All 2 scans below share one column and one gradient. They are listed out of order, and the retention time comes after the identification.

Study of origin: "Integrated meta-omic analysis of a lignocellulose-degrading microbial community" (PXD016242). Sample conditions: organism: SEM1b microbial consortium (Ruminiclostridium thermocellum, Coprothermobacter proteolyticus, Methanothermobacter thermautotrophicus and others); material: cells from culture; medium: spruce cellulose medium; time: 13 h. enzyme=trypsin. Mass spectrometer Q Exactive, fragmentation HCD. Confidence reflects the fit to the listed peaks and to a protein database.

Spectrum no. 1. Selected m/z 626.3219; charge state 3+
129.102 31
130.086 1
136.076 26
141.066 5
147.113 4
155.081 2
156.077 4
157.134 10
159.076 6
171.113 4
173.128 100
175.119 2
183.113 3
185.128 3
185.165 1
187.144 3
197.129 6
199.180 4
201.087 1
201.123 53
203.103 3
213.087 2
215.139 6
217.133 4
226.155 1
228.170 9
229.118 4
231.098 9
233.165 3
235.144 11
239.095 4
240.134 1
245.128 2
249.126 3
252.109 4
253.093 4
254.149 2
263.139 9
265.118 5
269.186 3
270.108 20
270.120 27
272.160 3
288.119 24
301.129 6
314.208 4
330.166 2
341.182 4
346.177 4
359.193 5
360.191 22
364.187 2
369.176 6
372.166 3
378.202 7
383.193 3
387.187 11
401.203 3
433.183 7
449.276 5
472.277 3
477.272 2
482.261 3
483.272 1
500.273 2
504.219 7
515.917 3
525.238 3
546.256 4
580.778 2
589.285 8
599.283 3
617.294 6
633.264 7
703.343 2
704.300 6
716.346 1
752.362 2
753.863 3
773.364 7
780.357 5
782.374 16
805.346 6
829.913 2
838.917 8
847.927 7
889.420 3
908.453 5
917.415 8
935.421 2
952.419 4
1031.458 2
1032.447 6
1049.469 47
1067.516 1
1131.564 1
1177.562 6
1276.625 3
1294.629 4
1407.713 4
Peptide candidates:
1) SLIGTEVKPFTAEAYHN	high
Fragment annotation:
immonium Y	136.076
GT-H2O internal	141.066
GT internal	159.076
IG internal	171.113
a2	173.128
b2-H2O	183.113
AE internal	201.087
b2	201.123
TE-CO internal	203.103
TE-H2O internal	213.087
PF-CO internal	217.133
KP internal	226.155
VK internal	228.170
EV internal	229.118
TE internal	231.098
PF internal	245.128
y2-H2O	252.109
y2-NH3	253.093
IGT-H2O internal	254.149
GTE-H2O internal	270.108
y2	270.120
IGT internal	272.160
GTE internal	288.119
YH internal	301.129
b3	314.208
TEV internal	330.166
PFT internal	346.177
AYH internal	372.166
GTEV internal	387.187
IGTE internal	401.203
y3	433.183
b5	472.277
y4	504.219
y9++	525.238
PFTAE internal	546.256
y10-NH3++	580.778
y10++	589.285
PFTAEA internal	617.294
y5	633.264
y12++	703.343
y6	704.300
y13++	753.863
y14-H2O++	773.364
y14++	782.374
y7	805.346
y15-H2O++	829.913
y15++	838.917
y8	952.419
y9-H2O	1031.458
y9-NH3	1032.447
y9	1049.469
y10	1177.562
y11	1276.625
RT: 26.6 min

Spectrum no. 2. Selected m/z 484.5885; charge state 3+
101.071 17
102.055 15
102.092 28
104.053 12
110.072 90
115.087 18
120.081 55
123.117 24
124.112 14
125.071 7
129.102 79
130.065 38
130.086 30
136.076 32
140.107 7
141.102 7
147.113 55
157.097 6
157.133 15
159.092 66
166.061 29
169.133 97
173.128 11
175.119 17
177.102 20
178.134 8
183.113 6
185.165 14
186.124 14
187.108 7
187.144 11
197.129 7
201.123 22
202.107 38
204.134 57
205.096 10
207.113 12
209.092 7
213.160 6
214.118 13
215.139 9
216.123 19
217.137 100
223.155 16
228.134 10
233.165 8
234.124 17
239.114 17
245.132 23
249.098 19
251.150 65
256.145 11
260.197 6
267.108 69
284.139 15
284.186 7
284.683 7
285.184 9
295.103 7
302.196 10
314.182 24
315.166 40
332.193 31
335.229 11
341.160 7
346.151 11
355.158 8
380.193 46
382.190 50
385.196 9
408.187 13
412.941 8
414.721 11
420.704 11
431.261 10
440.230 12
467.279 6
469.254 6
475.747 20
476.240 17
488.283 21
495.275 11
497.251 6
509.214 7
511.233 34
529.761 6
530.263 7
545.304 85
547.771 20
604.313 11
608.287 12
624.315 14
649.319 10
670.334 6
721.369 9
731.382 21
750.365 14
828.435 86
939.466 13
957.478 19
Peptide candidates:
1) IMIHQ[+0.9840]PWGGVQGK	high
Fragment annotation:
immonium Q	101.071
immonium M	104.053
immonium H	110.072
y1-H2O	129.102
y1-NH3	130.086
y1	147.113
immonium W	159.092
y2-H2O	186.124
y2-NH3	187.108
y2	204.134
GGV internal	214.118
a2	217.137
b2	245.132
y3-H2O	314.182
y3-NH3	315.166
y3	332.193
PWG internal	341.160
IHQ[+0.9840] internal	380.193
MIH internal	382.190
y8++	414.721
y4	431.261
a4	467.279
y5	488.283
b4	495.275
PWGGV internal	497.251
MIHQ[+0.9840] internal	511.233
y6	545.304
y10++	547.771
y11++	604.313
b5	624.315
b6	721.369
y7	731.382
y8	828.435
y9	957.478
RT: 20.1 min